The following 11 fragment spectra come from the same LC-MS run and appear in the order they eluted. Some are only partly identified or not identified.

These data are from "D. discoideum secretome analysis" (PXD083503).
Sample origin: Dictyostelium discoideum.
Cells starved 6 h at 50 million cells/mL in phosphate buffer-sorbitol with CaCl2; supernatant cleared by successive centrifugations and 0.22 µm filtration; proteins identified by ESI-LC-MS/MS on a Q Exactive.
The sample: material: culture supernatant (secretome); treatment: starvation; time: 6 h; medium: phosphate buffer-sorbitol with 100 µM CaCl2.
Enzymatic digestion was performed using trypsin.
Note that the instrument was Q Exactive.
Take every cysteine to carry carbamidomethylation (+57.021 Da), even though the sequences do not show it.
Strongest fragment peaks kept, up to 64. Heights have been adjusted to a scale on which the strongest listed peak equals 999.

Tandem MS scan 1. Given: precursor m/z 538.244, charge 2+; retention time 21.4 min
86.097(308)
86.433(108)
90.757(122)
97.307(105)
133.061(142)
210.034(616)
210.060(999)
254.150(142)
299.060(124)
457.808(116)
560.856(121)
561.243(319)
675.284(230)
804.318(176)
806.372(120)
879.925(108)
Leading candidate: ASLENPECR (0.90)
Ion assignments: 86.097 [imm(L/I)], 254.150 [b3-H2O], 561.243 [y4], 675.284 [y5], 804.318 [y6]

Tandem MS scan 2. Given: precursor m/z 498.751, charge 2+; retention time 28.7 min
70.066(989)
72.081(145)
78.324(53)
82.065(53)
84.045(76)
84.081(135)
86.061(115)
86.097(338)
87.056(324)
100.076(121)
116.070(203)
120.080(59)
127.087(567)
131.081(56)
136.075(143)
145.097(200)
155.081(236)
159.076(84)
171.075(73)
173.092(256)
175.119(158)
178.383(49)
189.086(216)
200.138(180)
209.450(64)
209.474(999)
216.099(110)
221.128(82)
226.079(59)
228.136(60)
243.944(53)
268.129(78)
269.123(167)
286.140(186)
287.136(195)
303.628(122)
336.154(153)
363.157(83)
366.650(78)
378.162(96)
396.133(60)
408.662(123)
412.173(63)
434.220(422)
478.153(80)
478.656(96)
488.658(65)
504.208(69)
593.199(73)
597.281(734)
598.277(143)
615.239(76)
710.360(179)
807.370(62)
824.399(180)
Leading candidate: ATNIYGAMR (0.99)
Ion assignments: 86.097 [imm(L/I)], 87.056 [imm(N)], 136.075 [imm(Y)], 145.097 [a2], 155.081 [b2-H2O], 173.092 [b2], 175.119 [y1], 269.123 [b3-H2O], 287.136 [b3], 434.220 [y4], 597.281 [y5], 710.360 [y6], 807.370 [y7-NH3], 824.399 [y7]

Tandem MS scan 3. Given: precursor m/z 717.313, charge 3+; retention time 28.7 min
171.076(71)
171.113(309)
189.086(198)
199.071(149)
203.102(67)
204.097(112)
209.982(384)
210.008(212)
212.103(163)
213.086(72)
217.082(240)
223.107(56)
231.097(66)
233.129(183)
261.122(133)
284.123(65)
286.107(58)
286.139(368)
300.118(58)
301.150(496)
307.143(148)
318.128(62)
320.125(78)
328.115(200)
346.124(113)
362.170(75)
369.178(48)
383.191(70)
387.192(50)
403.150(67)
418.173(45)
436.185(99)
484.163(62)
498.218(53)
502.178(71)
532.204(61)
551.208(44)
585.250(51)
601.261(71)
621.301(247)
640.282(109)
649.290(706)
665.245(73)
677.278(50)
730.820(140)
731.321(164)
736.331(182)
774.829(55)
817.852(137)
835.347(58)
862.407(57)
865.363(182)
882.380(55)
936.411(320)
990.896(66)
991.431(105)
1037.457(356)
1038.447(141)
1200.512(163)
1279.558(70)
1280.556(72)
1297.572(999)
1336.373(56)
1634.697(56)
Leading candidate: GIDTESSYPYTAEDGKECK (0.99)
Ion assignments: 171.113 [b2], 189.086 [int. DT-CO], 199.071 [int. DT-H2O], 203.102 [int. TE-CO], 213.086 [int. TE-H2O], 217.082 [int. DT], 231.097 [int. TE], 233.129 [int. YP-CO], 261.122 [int. YP], 286.139 [b3], 300.118 [int. TES-H2O], 301.150 [int. DGK], 307.143 [y2], 318.128 [int. TES], 328.115 [int. DTE-H2O], 346.124 [int. DTE], 362.170 [int. PYT], 369.178 [b4-H2O], 418.173 [y3-H2O], 436.185 [y3], 498.218 [b5-H2O], 585.250 [b6-H2O], 621.301 [y5], 640.282 [y11-H2O++], 649.290 [y11++], 677.278 [int. PYTAED], 730.820 [y12++], 731.321 [y12++ 13C], 736.331 [y6], 817.852 [y14++], 835.347 [b8-H2O], 865.363 [y7], 882.380 [y15++], 936.411 [y8], 1037.457 [y9], 1038.447 [y18-NH3++], 1200.512 [y10], 1279.558 [y11-H2O], 1280.556 [y11-NH3], 1297.572 [y11], 1634.697 [y14]

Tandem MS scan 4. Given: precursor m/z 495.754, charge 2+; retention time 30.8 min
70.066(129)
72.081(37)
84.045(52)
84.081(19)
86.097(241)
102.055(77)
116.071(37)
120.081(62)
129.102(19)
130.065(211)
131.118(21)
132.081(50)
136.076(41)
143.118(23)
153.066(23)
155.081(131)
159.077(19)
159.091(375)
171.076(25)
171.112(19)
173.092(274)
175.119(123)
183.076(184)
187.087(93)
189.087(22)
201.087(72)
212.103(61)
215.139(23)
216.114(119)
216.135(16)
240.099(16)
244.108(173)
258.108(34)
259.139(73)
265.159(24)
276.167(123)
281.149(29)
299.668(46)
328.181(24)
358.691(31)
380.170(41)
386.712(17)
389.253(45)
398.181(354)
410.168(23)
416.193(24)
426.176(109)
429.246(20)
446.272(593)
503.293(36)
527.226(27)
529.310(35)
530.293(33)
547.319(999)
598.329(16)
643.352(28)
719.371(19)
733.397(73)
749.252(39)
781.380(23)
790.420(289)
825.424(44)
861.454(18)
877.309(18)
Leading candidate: EAGWTGITR (0.99)
Ion assignments: 84.045 [imm(E-H2O)], 86.097 [imm(L/I)], 102.055 [a1], 143.118 [int. GI-CO], 159.077 [int. TG], 159.091 [imm(W)], 171.112 [int. GI], 173.092 [a2], 175.119 [y1], 183.076 [b2-H2O], 201.087 [b2], 215.139 [int. IT], 216.114 [int. GW-CO], 240.099 [b3-H2O], 244.108 [int. GW], 258.108 [b3], 259.139 [y2-NH3], 265.159 [y5-H2O++], 276.167 [y2], 358.691 [y6-NH3++], 386.712 [y7-H2O++], 389.253 [y3], 416.193 [int. AGWT], 426.176 [b4-H2O], 429.246 [y4-NH3], 446.272 [y4], 527.226 [b5-H2O], 529.310 [y5-H2O], 530.293 [y5-NH3], 547.319 [y5], 733.397 [y6], 790.420 [y7], 861.454 [y8]

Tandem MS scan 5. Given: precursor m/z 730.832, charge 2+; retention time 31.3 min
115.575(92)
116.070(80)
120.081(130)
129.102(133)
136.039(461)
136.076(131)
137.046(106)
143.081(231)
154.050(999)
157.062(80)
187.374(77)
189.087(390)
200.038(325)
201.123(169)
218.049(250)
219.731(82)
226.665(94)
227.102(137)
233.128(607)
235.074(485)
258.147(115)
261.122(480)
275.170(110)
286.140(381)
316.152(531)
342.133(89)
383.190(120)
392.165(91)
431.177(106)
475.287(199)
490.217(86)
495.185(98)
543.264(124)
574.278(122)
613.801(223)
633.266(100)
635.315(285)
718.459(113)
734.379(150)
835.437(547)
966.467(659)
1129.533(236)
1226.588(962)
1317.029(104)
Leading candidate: SM[Oxidation]PYMTVCSIQK (0.99)
Ion assignments: 129.102 [y1-H2O], 136.076 [imm(Y)], 235.074 [b2], 258.147 [y2-NH3], 275.170 [y2], 392.165 [int. PYM], 475.287 [y4], 495.185 [b4], 613.801 [y10++], 635.315 [y5], 734.379 [y6], 835.437 [y7], 966.467 [y8], 1129.533 [y9], 1226.588 [y10]

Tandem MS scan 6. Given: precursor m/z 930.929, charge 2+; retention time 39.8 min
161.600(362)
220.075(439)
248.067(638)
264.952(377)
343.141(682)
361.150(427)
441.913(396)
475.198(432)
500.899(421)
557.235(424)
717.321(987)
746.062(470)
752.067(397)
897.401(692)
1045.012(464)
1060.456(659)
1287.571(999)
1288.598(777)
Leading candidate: CSLNVNLYSSESCLSK (0.90)
Ion assignments: 220.075 [a2], 248.067 [b2], 343.141 [b3-H2O], 361.150 [b3], 475.198 [b4], 557.235 [b5-NH3], 897.401 [y8], 1060.456 [y9], 1287.571 [y11]

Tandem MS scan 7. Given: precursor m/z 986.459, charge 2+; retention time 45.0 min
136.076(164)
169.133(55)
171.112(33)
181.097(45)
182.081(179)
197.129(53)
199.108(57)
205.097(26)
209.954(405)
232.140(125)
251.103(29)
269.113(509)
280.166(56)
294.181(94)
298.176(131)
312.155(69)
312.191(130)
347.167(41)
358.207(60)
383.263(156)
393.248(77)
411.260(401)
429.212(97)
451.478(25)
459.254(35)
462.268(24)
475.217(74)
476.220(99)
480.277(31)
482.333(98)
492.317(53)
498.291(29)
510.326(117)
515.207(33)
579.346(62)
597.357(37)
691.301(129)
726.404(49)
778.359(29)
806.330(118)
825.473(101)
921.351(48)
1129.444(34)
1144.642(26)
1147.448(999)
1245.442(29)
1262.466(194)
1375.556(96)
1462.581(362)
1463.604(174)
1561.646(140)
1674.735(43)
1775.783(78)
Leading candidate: VPTLVSLDPEDDTNEDGR (0.99)
Ion assignments: 169.133 [a2], 171.112 [int. PT-CO], 181.097 [int. PT-H2O], 197.129 [b2], 199.108 [int. PT], 232.140 [y2], 280.166 [b3-H2O], 294.181 [int. PTL-H2O], 298.176 [b3], 312.191 [int. PTL], 347.167 [y3], 383.263 [a4], 393.248 [b4-H2O], 411.260 [b4], 482.333 [a5], 492.317 [b5-H2O], 498.291 [int. PTLVS], 510.326 [b5], 579.346 [b6-H2O], 597.357 [b6], 691.301 [y6], 806.330 [y7], 825.473 [b8], 921.351 [y8], 1129.444 [y10-H2O], 1147.448 [y10], 1245.442 [y11-NH3], 1262.466 [y11], 1375.556 [y12], 1462.581 [y13], 1561.646 [y14], 1674.735 [y15], 1775.783 [y16]

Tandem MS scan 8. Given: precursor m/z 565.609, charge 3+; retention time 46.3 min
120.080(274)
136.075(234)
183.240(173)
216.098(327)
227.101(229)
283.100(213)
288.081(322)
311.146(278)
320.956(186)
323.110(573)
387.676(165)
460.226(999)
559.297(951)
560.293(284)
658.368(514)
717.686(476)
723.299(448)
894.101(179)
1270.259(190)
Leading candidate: TNPEAFYDVVVGNNR (0.90)
Ion assignments: 120.080 [imm(F)], 136.075 [imm(Y)], 216.098 [b2], 227.101 [int. PE], 460.226 [y4], 559.297 [y5], 658.368 [y6], 723.299 [int. PEAFYD]

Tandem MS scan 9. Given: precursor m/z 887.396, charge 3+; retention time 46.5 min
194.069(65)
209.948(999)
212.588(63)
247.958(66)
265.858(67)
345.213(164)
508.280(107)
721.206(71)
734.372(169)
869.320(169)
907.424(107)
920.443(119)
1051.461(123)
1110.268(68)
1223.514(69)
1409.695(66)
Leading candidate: IDHDNCNPIATWTAMGEPEYPTK (0.90)
Ion assignments: 345.213 [y3], 508.280 [y4], 734.372 [y6], 869.320 [b7], 920.443 [y8], 1051.461 [y9]

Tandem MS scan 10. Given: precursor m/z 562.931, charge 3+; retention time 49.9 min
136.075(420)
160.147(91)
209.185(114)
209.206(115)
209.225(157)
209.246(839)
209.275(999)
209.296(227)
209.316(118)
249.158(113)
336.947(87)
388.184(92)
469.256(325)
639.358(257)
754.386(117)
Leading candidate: LYYSEYNDGLFFR (0.90)
Ion assignments: 136.075 [imm(Y)], 249.158 [a2], 469.256 [y3], 639.358 [y5], 754.386 [y6]

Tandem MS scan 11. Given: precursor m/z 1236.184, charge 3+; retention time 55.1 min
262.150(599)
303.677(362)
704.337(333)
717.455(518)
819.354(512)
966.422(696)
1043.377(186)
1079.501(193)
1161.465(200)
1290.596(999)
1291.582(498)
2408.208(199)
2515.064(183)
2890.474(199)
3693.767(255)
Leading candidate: AMYCTPDGFNFEQGDDPIQDDPNLFDNNVDSR (0.60); another sequence or form (0.40)
Ion assignments: 262.150 [y2], 704.337 [y6], 819.354 [y7], 966.422 [y8], 1043.377 [b9], 1079.501 [y9], 1290.596 [y11]